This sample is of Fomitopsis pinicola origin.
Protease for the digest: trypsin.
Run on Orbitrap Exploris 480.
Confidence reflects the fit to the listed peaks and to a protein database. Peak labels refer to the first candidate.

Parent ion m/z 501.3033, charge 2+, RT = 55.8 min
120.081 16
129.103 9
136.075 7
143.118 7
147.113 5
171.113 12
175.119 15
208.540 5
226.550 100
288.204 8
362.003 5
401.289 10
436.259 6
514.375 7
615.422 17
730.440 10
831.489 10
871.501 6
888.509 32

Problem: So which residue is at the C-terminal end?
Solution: Residue: arginine (R).

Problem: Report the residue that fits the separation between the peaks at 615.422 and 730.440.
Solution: It works out to 115.018, which fits aspartate (D) (residue mass 115.027).

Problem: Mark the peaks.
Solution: 175.119 = y1 +R, 288.204 = y2 +L, 401.289 = y3 +I, 514.375 = y4 +L, 615.422 = y5 +T, 730.440 = y6 +D, 831.489 = y7 +T, 888.509 = y8 +G, 171.113 = b2 +LG, 871.501 = y8-NH3, 143.118 = a2

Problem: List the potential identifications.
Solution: LGTDTLILR
Certainty: very strong
Other contenders: n/a

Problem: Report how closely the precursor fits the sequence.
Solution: With a calculated m/z of 501.3031, the error comes to +0.4 ppm.

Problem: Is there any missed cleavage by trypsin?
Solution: The peptide contains none.

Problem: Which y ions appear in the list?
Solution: y1, y2, y3, y4, y5, y6, y7 and y8.

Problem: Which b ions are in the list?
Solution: b2.